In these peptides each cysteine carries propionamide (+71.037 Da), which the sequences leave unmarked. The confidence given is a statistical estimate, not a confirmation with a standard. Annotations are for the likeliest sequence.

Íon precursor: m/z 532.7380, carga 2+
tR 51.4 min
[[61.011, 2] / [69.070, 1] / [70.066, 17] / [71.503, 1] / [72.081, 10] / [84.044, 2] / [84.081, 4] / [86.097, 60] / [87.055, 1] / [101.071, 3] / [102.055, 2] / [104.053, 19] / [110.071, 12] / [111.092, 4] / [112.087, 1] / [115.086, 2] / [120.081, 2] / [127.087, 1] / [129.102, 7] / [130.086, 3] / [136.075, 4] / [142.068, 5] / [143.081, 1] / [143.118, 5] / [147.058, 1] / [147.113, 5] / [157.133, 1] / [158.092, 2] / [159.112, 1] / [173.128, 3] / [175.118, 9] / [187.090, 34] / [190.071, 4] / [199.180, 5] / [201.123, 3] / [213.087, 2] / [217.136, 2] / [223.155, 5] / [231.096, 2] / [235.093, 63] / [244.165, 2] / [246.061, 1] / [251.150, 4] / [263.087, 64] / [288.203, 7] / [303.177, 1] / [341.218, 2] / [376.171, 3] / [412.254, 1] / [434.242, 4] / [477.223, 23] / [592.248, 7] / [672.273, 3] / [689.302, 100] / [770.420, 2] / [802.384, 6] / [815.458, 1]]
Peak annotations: 175.118 y1 +R; 303.177 y2 +Q; 477.223 y3 +C; 592.248 y4 +D; 689.302 y5 +P; 802.384 y6 +I; 263.087 b2 +MM; 376.171 b3 +I; 158.092 y1-NH3; 672.273 y5-NH3; 235.093 a2; 213.087 internal-PD; 70.066 P immonium; 84.044 Q-NH3 immonium; 86.097 L/I immonium; 101.071 Q immonium; 104.053 M immonium; 112.087 R-NH3 immonium
Leading candidate: MMIPDCQR
Conf.: almost certain
Mods: only the fixed ones
Precursor mass error: +0.1 ppm
Intensity explained: 71%
Bonds covered: 6 of 7
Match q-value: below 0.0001
From protein: Tubulin-specific chaperone A (TBCA, O75347)
Protein positions: 62-69
Order not shown by the fragments: none

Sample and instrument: Source organism: Homo sapiens. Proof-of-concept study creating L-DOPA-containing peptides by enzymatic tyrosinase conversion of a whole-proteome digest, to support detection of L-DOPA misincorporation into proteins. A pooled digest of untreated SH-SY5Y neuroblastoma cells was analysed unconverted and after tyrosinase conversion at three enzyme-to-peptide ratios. Conditions of this sample: strain: SH-SY5Y; material: cell lysate tryptic digest (pooled, untreated cells); treatment: none (unconverted control digest); dose: none. Digest: trypsin. MS instrument: Q Exactive.